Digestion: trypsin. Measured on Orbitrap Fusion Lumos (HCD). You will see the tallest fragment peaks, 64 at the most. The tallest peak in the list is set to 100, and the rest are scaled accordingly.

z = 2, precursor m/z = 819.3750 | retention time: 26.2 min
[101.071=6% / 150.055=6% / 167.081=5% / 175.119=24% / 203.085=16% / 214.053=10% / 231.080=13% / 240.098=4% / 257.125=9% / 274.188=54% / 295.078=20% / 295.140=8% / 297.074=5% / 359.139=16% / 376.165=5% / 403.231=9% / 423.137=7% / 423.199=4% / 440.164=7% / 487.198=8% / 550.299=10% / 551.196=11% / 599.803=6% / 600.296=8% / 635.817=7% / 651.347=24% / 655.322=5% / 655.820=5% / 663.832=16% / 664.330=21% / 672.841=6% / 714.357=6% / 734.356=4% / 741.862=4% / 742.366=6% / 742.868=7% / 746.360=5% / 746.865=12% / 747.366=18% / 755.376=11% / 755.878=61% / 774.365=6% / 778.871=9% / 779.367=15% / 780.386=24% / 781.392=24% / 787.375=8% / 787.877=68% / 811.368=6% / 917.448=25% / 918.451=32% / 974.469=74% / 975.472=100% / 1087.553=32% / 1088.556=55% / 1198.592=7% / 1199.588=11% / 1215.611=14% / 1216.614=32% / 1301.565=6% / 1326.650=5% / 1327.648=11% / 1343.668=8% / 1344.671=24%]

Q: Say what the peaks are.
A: y1 +R (175.119) | y2 +V (274.188) | y3 +E (403.231) | y4 +F (550.299) | y5 +T (651.347) | y6 +E (780.386) | y7 +H (917.448) | y8 +G (974.469) | y9 +L (1087.553) | y10 +Q (1215.611) | y11 +Q (1343.668) | b2 +M(ox)M(ox) (295.078) | b3 +Q (423.137) | b4 +Q (551.196) | y10-NH3 (1198.592) | y10-NH3^2+ (599.803) | y11-NH3 (1326.650) | y11-NH3^2+ (663.832) | b2-CH4SO (231.080) | b3-CH4SO (359.139) | b4-CH4SO (487.198) | prec-CH4SO^2+ (787.375) | immonium Q (101.071) | y11-NH3^2+ iso1 (664.330)

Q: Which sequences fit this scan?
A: M(ox)M(ox)QQLGHETFEVR
Confidence: very strong